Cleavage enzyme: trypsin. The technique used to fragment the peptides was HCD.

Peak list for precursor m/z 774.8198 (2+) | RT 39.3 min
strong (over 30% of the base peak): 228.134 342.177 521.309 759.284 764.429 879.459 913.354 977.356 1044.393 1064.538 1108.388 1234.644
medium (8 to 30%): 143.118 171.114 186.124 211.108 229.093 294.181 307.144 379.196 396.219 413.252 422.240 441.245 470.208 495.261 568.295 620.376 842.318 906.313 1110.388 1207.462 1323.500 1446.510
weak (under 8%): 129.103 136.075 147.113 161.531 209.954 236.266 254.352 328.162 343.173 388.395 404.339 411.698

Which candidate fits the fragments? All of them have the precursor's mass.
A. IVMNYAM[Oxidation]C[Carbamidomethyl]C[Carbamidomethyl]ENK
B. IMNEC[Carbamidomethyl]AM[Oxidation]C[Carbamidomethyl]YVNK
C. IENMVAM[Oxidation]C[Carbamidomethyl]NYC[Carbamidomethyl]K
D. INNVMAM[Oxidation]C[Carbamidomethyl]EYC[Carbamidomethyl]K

The answer is D.

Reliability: confident, 99%
Ion assignments: y1-H2O 129.103; Imm-Y 136.075; y1 147.113; b2-NH3 211.108; b2 228.134; internal NN 229.093; y2 307.144; internal NNV 328.162; b3 342.177; a4 413.252; b4 441.245; y3 470.208; y5 759.284; y6-CH4SO 842.318; y6 906.313; y7-CH4SO 913.354; y7 977.356; y8-CH4SO 1044.393; y8 1108.388; y9 1207.462